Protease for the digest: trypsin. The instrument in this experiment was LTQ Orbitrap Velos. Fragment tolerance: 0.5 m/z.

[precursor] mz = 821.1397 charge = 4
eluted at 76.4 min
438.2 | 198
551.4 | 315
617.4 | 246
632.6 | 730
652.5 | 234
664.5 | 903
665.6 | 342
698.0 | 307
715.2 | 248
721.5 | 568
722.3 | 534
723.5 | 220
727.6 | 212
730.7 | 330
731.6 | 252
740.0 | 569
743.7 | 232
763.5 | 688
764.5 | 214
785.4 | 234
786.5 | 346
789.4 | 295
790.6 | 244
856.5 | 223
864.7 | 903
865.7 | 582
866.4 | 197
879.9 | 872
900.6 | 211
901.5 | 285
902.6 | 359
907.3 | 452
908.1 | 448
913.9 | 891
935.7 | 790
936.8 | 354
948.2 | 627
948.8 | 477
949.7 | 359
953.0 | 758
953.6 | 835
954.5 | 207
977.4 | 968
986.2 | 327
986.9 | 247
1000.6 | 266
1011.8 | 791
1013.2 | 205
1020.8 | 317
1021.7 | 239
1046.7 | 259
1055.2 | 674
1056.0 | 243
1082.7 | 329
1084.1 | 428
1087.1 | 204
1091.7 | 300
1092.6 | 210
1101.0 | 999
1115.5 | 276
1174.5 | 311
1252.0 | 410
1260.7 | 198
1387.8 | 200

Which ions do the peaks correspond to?
551.4 y_4, 632.6 y_17^3+, 664.5 y_5, 665.6 y_5 isotope, 743.7 y_20^3+, 763.5 y_6, 764.5 y_6 isotope, 786.5 y_14^2+, 864.7 y_7, 865.7 y_7 isotope, 879.9 y_16^2+, 935.7 y_8, 936.8 y_8 isotope, 948.2 y_17^2+, 953.0 y_25^3+, 986.2 y_26^3+, 1020.8 b_18^2+, 1082.7 y_9, 1387.8 b_11

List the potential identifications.
#1 YYVHC(+57.02)TTEGYIHGENAGSC(+57.02)FATVLYLKK [high]

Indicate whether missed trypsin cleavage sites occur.
n = 1; after K27.

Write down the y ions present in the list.
y4, y5, y6, y7, y8, y9, y14, y16, y17, y20, y25 and y26.

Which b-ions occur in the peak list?
b11 and b18.